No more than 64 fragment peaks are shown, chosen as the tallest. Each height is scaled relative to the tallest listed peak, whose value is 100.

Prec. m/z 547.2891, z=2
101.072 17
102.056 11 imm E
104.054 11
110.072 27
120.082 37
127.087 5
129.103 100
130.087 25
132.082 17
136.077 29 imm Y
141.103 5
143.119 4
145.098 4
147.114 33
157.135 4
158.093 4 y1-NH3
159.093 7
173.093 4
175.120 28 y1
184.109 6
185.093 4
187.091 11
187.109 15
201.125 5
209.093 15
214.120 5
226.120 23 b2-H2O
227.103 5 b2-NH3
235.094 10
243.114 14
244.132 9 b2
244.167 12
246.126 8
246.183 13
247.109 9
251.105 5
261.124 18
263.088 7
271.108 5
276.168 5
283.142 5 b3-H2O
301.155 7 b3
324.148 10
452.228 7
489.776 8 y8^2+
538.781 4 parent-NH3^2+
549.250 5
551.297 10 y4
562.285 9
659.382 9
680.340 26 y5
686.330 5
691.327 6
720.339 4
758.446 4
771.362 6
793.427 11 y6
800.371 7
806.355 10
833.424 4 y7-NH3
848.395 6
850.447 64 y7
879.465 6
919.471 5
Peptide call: DKGIENYVR
Conf.: high, 99%
PTMs: none; Molecular formula: C47H76N14O16; Theoretical neutral mass: 1092.5564 Da; Mass error: +6.6 ppm; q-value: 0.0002; From protein: Uncharacterized protein (CAALFM_C306050CA, A0A1D8PKI6); Position in protein: 115-123; Protein's organism: Candida albicans; Precursor neutral mass: 1092.564 Da; Residues whose order the peaks leave open: N6-V8

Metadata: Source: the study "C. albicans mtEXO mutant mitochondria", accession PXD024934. The analysed material came from Candida albicans. The sample: material: isolated mitochondria; extract: FASP trypsin digest. Proteolytic enzyme: trypsin. Fragment spectra were generated by HCD and measured on LTQ Orbitrap Elite.